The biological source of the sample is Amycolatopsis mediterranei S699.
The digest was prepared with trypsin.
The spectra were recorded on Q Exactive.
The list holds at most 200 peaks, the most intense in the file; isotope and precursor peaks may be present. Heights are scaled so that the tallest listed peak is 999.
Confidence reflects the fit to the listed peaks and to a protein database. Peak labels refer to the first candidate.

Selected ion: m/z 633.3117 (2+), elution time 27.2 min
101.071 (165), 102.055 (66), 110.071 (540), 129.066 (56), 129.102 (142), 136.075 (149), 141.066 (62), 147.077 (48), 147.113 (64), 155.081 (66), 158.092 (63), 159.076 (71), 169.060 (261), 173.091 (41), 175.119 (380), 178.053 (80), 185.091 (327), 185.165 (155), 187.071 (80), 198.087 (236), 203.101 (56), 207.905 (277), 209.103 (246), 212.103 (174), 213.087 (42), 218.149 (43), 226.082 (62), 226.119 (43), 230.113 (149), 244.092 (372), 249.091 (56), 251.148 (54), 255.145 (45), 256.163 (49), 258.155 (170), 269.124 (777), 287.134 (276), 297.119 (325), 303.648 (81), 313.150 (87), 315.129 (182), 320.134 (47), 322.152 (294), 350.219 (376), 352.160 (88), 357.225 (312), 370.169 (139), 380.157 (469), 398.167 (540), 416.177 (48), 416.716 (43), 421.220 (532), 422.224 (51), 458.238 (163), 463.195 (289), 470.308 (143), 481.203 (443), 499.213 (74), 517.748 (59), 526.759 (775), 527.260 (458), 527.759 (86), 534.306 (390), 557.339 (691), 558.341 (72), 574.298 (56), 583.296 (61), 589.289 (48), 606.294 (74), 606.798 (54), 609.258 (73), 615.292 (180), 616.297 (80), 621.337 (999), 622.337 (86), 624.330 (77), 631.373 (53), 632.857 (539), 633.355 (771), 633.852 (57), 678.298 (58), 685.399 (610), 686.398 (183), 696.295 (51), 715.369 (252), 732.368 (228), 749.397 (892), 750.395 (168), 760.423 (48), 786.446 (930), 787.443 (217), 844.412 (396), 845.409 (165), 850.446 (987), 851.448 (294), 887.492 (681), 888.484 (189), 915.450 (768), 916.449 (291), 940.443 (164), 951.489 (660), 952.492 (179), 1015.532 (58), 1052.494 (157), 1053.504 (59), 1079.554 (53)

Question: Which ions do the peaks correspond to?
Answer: 175.119 y1, 322.152 y2, 421.220 y3, 534.306 y4, 621.337 y5, 749.397 y6, 850.446 y7, 951.489 y8, 1079.554 y10, 187.071 b2, 244.092 b3, 315.129 b4, 416.177 b5, 158.092 y1-NH3, 258.155 y2-CH4SO, 357.225 y3-CH4SO, 470.308 y4-CH4SO, 557.339 y5-CH4SO, 685.399 y6-CH4SO, 732.368 y6-NH3, 786.446 y7-CH4SO, 416.716 y7-H2O++, 887.492 y8-CH4SO, 169.060 b2-H2O, 226.082 b3-H2O, 297.119 b4-H2O, 398.167 b5-H2O, 499.213 b6-H2O, 102.055 a1, 159.076 a2, 287.134 a4, 212.103 GAT-H2O internal, 230.113 GAT internal, 101.071 imm. Q, 422.224 y3 13C, 558.341 y5-CH4SO 13C, 622.337 y5 13C, 686.398 y6-CH4SO 13C, 750.395 y6 13C, 787.443 y7-CH4SO 13C, 851.448 y7 13C, 952.492 y8 13C

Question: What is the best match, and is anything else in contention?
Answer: EGGATTQSIVM[+15.9949]R, 0.99

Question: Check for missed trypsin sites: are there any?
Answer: No site was missed.